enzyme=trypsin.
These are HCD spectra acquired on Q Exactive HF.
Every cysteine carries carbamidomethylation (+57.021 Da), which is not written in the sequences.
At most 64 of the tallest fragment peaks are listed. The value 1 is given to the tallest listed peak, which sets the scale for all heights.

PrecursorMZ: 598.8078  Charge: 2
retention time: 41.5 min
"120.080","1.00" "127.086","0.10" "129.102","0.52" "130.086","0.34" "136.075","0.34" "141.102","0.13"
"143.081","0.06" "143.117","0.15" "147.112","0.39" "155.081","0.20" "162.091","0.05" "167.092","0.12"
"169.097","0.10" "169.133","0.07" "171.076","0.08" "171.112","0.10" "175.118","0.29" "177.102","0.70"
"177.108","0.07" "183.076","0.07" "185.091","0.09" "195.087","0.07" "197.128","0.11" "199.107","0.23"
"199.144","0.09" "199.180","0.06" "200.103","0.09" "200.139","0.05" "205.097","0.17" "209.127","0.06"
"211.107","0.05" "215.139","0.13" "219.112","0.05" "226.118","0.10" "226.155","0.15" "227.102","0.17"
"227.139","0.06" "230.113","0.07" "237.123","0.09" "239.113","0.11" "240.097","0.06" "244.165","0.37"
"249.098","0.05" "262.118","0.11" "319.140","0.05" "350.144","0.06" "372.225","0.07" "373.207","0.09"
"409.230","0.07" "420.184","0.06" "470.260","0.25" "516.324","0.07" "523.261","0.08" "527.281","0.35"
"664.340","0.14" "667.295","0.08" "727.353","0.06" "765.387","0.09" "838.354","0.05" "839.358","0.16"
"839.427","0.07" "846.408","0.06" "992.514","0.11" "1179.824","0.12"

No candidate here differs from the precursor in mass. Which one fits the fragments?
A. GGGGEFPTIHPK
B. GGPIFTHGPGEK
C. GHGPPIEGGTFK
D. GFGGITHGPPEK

Candidate D.

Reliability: probable
Next best: GFGGITHGPEPK: outside chance
Fragment ions, taking the likeliest candidate: y1 at 147.112; y3 at 373.207; y4 at 470.260; y5 at 527.281; y6 at 664.340; y7 at 765.387; y10 at 992.514; b2 at 205.097; b3 at 262.118; b4 at 319.140; b8 at 727.353; y1-H2O at 129.102; y1-NH3 at 130.086; a2 at 177.102; internal-GP-CO at 127.086; internal-GI-CO at 143.117; internal-GP at 155.081; internal-HG-CO at 167.092; internal-GI at 171.112; internal-HG at 195.087; internal-IT-H2O at 197.128; internal-PE-CO at 199.107; internal-IT at 215.139; internal-PE at 227.102; internal-TH at 239.113; imm. F at 120.080